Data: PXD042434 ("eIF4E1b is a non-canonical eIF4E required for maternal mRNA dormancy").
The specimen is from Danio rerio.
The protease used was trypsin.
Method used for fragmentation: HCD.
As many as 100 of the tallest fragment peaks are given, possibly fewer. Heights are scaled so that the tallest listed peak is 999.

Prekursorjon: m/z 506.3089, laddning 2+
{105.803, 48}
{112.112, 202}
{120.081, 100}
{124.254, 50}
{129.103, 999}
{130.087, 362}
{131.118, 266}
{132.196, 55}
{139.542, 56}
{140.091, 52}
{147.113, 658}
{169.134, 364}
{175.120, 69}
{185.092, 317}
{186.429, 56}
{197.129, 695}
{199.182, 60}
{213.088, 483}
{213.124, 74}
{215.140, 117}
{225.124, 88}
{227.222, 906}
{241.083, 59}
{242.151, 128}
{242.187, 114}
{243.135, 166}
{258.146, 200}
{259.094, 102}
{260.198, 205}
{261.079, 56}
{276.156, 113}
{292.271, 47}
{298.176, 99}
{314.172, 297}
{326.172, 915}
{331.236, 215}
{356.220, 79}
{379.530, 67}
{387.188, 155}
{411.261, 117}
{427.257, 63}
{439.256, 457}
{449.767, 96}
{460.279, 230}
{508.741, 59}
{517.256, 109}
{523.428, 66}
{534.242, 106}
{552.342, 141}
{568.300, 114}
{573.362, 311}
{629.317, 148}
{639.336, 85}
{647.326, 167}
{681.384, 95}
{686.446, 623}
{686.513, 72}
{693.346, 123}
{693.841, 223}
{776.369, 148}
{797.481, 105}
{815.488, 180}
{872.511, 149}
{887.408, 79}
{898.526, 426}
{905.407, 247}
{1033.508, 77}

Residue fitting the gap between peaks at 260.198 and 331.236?
The interval measures 71.038 and matches alanine (A), residue mass 71.037.

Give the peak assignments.
* 147.113 = y1 +K
* 260.198 = y2 +I
* 331.236 = y3 +A
* 460.279 = y4 +E
* 573.362 = y5 +L
* 243.135 = b2 +EI
* 439.256 = b4 +PV
* 552.342 = b5 +L
* 681.384 = b6 +E
* 129.103 = y1-H2O
* 130.087 = y1-NH3
* 242.187 = y2-H2O
* 225.124 = b2-H2O
* 215.140 = a2
* 411.261 = a4
* 314.172 = int. LEA
* 427.257 = int. LEAI

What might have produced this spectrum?
1. EIPVLEAIK (0.98)
Likely co-fragmented peptide: LQELKEELEEEK, charge 3, m/z 506.26; its peaks: b2 242.151, y2 276.156, y4 534.242, y5 647.326, y6 776.369, y7 905.407, y8 1033.508